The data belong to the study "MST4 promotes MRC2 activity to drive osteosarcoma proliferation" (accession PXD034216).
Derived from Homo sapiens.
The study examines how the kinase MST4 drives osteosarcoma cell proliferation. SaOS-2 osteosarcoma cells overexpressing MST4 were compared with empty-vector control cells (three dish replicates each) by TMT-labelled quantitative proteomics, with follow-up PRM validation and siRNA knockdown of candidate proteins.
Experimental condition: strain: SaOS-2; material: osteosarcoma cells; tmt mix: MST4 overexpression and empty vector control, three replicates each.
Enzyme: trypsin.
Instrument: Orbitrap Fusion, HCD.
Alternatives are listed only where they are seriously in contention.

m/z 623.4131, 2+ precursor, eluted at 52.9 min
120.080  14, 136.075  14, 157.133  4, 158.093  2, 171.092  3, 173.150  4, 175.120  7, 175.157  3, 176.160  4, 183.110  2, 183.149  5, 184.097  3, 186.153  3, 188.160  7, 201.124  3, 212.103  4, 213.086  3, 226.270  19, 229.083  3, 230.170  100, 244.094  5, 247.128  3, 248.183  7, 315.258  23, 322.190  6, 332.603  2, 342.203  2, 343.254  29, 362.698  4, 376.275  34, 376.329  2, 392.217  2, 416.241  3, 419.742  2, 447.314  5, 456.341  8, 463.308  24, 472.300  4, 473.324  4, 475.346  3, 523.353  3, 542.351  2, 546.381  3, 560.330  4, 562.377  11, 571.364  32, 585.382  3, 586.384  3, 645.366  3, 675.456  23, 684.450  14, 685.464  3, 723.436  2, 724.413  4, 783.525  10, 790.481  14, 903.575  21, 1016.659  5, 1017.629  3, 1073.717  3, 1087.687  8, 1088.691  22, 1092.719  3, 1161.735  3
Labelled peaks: 376.275 = y1 +K[TMT6plex], 463.308 = y2 +S, 562.377 = y3 +V, 675.456 = y4 +L, 790.481 = y5 +D, 903.575 = y6 +I, 343.254 = b1 +[TMT6plex]-I, 456.341 = b2 +I, 571.364 = b3 +D, 684.450 = b4 +L, 783.525 = b5 +V, 315.258 = a1, 342.203 = int(IDL), 230.170 = intact tag
Leading candidate: [TMT6plex]-IIDLVSK[TMT6plex] - very strong
Modified residues: a TMT 6/10/11-plex tag on the N-terminus and a TMT 6/10/11-plex tag on K7
Elemental formula: C52[13C]8H106N10[15N]2O15
Explained intensity: 60%
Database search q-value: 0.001
From protein: Protein jagged-1 (JAG1, P78504)
Species: Homo sapiens
Residues the ladder does not order: none